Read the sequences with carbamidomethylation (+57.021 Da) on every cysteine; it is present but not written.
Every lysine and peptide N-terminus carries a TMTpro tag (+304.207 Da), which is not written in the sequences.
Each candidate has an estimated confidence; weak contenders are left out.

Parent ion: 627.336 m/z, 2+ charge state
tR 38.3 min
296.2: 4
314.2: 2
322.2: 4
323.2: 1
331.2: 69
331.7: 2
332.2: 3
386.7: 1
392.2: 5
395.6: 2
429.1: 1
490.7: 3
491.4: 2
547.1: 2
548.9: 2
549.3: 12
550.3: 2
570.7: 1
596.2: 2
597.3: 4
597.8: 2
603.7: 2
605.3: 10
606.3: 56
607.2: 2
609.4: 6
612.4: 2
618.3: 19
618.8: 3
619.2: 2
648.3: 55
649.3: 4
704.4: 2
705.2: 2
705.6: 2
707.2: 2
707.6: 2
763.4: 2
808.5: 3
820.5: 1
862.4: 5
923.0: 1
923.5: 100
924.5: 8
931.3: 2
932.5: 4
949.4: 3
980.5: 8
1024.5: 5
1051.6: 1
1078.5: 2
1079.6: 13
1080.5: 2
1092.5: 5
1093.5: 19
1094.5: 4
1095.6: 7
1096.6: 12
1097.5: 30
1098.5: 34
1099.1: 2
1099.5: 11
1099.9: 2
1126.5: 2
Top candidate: SVDTTDGVR
Confidence: near certain
Mods: only the fixed ones; Calculated mass: 1252.6584 Da; Cleavages seen: 6 of 8; Stretches of unproven order: V2-D3
Fragment matches: 331.2 y3, 648.3 y6, 862.4 y8, 392.2 b1, 606.3 b3, 808.5 b5, 923.5 b6, 980.5 b7, 1079.6 b8, 618.3 p-H2O²⁺, 607.2 b3+i, 649.3 y6+i, 924.5 b6+i, 1080.5 b8+i

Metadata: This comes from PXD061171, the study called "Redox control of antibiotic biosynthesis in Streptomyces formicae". This sample is of Streptomyces formicae origin. Sample details: material: whole-cell biomass; medium: SFM agar; time: 5 days growth. The proteins had been digested by trypsin. Spectra from Orbitrap Eclipse, fragmentation method CID. Fragment m/z values are accurate only to about 0.5.